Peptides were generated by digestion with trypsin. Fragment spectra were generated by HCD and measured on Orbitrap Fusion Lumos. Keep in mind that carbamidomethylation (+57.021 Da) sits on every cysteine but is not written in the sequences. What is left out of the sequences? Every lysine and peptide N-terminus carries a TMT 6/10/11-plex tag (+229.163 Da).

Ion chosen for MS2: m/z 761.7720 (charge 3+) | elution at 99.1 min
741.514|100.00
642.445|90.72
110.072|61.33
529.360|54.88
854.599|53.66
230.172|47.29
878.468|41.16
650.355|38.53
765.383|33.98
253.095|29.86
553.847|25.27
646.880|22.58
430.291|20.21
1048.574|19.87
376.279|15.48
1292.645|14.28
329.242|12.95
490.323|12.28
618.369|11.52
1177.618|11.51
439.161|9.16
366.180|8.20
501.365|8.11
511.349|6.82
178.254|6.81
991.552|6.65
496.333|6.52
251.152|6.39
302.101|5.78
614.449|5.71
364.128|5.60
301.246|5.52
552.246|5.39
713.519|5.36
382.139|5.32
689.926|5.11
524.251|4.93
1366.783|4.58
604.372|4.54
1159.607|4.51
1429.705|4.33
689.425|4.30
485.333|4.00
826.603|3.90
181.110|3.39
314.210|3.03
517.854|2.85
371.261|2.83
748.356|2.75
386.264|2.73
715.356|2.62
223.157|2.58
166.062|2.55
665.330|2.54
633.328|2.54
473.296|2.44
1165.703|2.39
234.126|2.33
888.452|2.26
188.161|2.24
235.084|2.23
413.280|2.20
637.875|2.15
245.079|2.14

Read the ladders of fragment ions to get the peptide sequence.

The neutral mass of the precursor (m/z 761.7720, 3+) is 2282.294 Da.

y series read C-terminus first; origin at water plus a proton (19.018):
y1 376.279: +357.261 = K(+229.16)
y2 490.323: +114.044 = N
y3 650.355: +160.032 = C(+57.02)
y4 765.383: +115.028 = D
y5 878.468: +113.085 = L/I
y6 991.552: +113.084 = L/I
y7 1048.574: +57.022 = G
y8 1177.618: +129.044 = E
y9 1292.645: +115.027 = D
y10 1429.705: +137.060 = H
How far from the last y ion to MH+? 853.60 = a gap, not read here

b-ion ladder, read starting at the N-terminus, from a single proton (1.007):
b1 329.242: +328.235 = V with the terminal +229.16
b2 430.291: +101.049 = T
b3 529.360: +99.069 = V
b4 642.445: +113.085 = L/I
b5 741.514: +99.069 = V
b6 854.599: +113.085 = L/I

matched_peptide = VTVIVLHDEGILDCNK; calculated_mass = 2282.271 Da. Telling L from I takes more than these masses.

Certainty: very strong
Labelled peaks: y1 376.279 | y2 490.323 | y3 650.355 | y4 765.383 | y5 878.468 | y6 991.552 | y7 1048.574 | y8 1177.618 | y9 1292.645 | y10 1429.705 | y10(2+) 715.356 | b1 329.242 | b2 430.291 | b3 529.360 | b4 642.445 | b5 741.514 | b6 854.599 | b7(2+) 496.333 | b8(2+) 553.847 | b9(2+) 618.369 | b10(2+) 646.880 | y2-NH3 473.296 | y3-NH3 633.328 | y4-NH3 748.356 | y8-H2O 1159.607 | b3-H2O 511.349 | b10-H2O(2+) 637.875 | a1 301.246 | a3 501.365 | a4 614.449 | a5 713.519 | a6 826.603 | int LH-CO 223.157 | int DE 245.079 | int LH 251.152 | int HD 253.095 | int DEG 302.101 | int TVI 314.210 | int HDE-H2O 364.128 | int LHD 366.180 | int HDE 382.139 | int TVIV 413.280 | int HDEG 439.161 | imm(H) 110.072 | tag ion 230.172